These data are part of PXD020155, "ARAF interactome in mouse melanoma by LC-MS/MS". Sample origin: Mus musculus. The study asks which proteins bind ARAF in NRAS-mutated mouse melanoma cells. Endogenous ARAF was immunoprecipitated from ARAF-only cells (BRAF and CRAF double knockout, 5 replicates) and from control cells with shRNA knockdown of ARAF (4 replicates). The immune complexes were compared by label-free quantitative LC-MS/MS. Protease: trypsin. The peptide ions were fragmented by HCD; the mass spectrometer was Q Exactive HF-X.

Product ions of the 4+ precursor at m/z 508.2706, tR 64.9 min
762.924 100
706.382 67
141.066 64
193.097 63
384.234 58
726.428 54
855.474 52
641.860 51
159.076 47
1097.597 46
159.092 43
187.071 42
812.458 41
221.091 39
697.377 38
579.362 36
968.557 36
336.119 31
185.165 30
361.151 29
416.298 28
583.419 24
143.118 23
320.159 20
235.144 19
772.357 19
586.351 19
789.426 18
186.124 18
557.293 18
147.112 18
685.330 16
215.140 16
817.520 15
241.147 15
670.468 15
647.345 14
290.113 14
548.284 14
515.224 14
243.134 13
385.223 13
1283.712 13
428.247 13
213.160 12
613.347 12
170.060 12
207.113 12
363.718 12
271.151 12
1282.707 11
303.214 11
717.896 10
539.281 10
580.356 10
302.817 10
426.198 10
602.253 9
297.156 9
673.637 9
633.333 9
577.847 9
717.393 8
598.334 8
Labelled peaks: 147.112 y1; 303.214 y2; 416.298 y3; 579.362 y4; 726.428 y5; 363.718 y5(2+); 855.474 y6; 968.557 y7; 1097.597 y8; 613.347 y9(2+); 1282.707 y10; 641.860 y10(2+); 706.382 y11(2+); 762.924 y12(2+); 812.458 y13(2+); 187.071 b2; 697.377 y11-H2O(2+); 159.076 a2; 185.165 VL-CO internal; 186.124 GK internal; 193.097 GY-CO internal; 213.160 VL internal; 215.140 LE-CO internal; 221.091 GY internal; 243.134 LE internal; 320.159 GYV internal; 336.119 DGY internal; 428.247 LEGK internal; 1283.712 y10 M+1
Candidates, best first:
1. ADGYVLEGKELEFYLRK (99%)
PTMs: none
Precursor mass error: +0.6 ppm
Matched intensity: 61%
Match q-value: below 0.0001
Species: Mus musculus
Observed mass: 2029.053 Da
Order not fixed by the main ion series: A1-D2, G3-Y4